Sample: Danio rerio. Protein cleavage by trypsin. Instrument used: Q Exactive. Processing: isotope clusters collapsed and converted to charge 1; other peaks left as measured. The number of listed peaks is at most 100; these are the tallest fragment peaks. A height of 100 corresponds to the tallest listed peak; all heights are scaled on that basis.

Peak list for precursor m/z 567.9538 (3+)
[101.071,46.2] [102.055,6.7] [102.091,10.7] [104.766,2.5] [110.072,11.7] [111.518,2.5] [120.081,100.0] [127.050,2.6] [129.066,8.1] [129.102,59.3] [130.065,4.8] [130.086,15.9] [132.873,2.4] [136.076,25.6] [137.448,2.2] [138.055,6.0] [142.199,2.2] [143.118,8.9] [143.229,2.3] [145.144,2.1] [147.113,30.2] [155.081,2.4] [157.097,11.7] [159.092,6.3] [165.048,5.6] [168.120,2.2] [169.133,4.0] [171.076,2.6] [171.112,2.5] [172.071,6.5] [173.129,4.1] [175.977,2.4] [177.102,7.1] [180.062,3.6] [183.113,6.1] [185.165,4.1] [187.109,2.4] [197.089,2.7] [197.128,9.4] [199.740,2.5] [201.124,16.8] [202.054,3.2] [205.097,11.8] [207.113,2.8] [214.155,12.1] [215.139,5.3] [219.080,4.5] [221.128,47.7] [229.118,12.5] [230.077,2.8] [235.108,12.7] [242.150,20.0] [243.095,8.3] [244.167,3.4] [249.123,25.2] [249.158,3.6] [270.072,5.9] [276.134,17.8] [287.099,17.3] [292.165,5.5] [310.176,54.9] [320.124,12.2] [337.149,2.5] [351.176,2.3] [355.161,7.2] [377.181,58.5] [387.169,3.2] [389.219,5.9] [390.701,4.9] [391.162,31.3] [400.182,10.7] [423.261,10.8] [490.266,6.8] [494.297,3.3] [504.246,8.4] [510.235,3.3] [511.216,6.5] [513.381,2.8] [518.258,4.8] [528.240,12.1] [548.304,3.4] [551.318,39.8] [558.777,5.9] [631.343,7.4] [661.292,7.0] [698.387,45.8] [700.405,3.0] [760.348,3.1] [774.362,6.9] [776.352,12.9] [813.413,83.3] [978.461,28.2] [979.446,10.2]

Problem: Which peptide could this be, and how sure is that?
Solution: TFQIGNDLDFGAIYK
ID confidence: 99%

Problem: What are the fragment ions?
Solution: imm. Q 101.071; imm. F 120.081; int(GA) 129.066; y1-H2O 129.102; y1-NH3 130.086; imm. Y 136.076; int(IG-CO) 143.118; y1 147.113; int(IG) 171.112; int(GN) 172.071; int(FG-CO) 177.102; int(DL-CO) 201.124; int(FG) 205.097; int(QI-CO) 214.155; a2 221.128; int(DL) 229.118; int(ND) 230.077; int(QI) 242.150; b2 249.123; int(FQ) 276.134; int(GND) 287.099; y2-H2O 292.165; y2 310.176; int(DFG) 320.124; b3 377.181; int(FQI) 389.219; int(DFGA) 391.162; int(IGND) 400.182; y3 423.261; b4 490.266; y4 494.297; y5 551.318; y6 698.387; b7 776.352; y7 813.413

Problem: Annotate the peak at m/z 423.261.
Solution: For m/z 423.261, the assignment is y3: the last 3 residues (IYK), charge 1+.